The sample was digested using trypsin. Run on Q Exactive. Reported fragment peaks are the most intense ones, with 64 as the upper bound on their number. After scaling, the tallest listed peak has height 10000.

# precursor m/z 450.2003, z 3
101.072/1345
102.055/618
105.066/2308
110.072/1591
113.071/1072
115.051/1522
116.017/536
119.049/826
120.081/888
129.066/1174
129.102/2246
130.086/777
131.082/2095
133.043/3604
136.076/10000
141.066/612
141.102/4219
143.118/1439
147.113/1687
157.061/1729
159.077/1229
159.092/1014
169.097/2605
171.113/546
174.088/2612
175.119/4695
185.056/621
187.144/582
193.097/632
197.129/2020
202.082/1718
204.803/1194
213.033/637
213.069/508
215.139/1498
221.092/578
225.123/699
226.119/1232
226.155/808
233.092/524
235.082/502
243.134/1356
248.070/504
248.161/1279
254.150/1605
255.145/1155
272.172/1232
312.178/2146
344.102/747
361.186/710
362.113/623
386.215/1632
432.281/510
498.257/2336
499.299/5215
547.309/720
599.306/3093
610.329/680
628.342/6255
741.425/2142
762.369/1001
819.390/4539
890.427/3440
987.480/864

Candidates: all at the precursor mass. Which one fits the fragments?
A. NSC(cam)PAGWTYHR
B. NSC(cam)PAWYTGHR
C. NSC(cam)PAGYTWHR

Choose C, NSC(cam)PAGYTWHR. For the b and y ions, the match counts are 8 for A, 7 for B and 10 for C.

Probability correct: 99%
Interpreted peaks:
110.072 → immonium H
133.043 → immonium C(cam)
136.076 → immonium Y
159.092 → immonium W
174.088 → a2+
175.119 → y1+
185.056 → b2-NH3+
202.082 → b2+
226.119 → int PAG
312.178 → y2+
344.102 → b3-H2O+
362.113 → b3+
498.257 → y3+
599.306 → y4+
762.369 → y5+
819.390 → y6+
890.427 → y7+
987.480 → y8+